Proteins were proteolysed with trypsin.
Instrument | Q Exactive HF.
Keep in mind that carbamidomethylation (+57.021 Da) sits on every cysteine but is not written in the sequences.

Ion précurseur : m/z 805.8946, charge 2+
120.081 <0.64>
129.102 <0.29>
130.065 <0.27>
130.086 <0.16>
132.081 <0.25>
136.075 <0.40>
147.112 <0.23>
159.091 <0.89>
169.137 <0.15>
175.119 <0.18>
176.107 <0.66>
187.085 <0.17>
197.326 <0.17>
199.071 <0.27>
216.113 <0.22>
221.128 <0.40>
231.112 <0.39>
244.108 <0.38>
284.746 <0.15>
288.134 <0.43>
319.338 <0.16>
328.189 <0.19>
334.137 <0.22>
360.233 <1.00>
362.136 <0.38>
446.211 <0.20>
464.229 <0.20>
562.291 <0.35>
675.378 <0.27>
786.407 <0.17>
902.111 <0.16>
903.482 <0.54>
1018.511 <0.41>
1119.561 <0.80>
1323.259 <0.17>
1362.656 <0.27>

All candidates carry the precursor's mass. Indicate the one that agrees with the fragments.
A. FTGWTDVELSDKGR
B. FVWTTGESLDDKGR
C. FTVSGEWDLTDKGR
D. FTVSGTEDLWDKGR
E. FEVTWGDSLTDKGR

Answer: A, FTGWTDVELSDKGR. b and y ions matched: 8 for A, 2 for B, 4 for C, 5 for D and 2 for E.

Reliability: firm
Fragment annotation:
175.119 → y1
360.233 → y3
562.291 → y5
675.378 → y6
903.482 → y8
1018.511 → y9
1119.561 → y10
1362.656 → y12
786.407 → y7-18
231.112 → b2-18
288.134 → b3-18
221.128 → a2
216.113 → int. GW-28
244.108 → int. GW
120.081 → imm. F
159.091 → imm. W